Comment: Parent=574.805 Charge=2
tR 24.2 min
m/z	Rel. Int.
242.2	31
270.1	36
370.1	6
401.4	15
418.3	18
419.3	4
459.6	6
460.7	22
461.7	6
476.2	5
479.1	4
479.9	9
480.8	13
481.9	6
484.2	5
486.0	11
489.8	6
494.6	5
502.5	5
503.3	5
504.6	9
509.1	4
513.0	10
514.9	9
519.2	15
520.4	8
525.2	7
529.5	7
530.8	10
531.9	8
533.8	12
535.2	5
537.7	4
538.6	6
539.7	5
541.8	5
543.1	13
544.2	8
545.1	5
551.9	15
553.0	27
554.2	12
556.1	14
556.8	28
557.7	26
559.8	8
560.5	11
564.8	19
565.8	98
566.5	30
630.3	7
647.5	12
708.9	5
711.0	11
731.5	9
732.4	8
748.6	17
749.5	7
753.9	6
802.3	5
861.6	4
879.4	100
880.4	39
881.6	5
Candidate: [Carbamidomethyl]-IVMTQTPSSK, 80%
Neutral mass: 1147.595 Da
Explained peaks:
a_2+	242.2
b_2+	270.1
b_3+	401.4
y_4+	418.3
y_4+ 13C	419.3
b_4-H2O+	484.2
y_5+	519.2
parent-H2O++	565.8
y_6+	647.5
b_6+	731.5
y_7+	748.6
y_7+ 13C	749.5
y_8-H2O+	861.6
y_8+	879.4
y_8+ 13C	880.4

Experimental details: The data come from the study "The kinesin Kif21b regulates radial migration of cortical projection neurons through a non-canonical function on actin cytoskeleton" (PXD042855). Origin (species): Mus musculus. Recorded for this sample: material: brain cortex; time: embryonic day 18. Enzyme: trypsin. Run on Orbitrap Exploris 480, fragmented with CID. Expect fragment mass errors of up to 0.5 m/z.